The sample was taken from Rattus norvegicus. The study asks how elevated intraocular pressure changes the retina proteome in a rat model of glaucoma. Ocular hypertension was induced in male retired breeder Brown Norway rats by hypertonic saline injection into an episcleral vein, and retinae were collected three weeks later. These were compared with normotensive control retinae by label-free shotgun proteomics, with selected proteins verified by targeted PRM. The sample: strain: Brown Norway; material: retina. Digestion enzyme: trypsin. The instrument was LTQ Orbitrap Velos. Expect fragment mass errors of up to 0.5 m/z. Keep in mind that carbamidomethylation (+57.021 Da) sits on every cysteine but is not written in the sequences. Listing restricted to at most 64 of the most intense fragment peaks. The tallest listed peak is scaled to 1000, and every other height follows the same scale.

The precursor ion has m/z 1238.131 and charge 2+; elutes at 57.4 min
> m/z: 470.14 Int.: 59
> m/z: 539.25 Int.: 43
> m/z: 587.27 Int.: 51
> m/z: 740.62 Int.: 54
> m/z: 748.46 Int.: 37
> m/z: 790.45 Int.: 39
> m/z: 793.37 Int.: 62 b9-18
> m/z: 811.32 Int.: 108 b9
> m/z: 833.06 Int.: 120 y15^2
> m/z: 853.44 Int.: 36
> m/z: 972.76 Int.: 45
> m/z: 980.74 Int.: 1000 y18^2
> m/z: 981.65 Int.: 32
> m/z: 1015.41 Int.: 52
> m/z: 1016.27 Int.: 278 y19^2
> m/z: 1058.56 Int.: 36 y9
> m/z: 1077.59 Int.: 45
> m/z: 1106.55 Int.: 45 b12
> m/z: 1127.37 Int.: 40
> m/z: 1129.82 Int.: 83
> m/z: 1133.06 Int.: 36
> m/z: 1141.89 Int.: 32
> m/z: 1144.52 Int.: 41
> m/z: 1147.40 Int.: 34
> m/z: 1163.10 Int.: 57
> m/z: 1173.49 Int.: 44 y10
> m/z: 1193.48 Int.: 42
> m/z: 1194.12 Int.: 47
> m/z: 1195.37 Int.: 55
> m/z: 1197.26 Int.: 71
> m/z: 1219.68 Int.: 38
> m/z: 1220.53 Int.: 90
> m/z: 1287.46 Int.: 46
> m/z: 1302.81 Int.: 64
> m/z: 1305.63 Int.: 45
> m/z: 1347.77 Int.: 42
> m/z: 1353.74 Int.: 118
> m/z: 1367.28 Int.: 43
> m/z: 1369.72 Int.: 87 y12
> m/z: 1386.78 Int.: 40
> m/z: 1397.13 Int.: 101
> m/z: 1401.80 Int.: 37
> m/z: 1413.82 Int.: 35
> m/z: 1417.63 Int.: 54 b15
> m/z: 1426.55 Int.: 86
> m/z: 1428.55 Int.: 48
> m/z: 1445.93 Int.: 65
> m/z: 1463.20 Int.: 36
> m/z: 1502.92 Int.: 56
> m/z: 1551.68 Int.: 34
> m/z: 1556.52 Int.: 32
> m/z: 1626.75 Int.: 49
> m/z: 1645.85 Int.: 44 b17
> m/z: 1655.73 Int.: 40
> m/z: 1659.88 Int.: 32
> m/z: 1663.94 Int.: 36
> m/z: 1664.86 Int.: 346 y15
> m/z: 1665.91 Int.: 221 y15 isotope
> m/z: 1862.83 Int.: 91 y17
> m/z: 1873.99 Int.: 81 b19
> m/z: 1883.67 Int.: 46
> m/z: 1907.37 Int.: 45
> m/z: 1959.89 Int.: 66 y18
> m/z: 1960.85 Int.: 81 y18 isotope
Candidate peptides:
1. SGQGDAPPTPPTPVDLDLDWVLGK, 0.90
Chemical formula: C111H171N27O37; Monoisotopic mass: 2474.2329 Da; Share of listed intensity explained: 54%; Bonds covered: 9 of 23; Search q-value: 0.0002; Protein's organism: Rattus norvegicus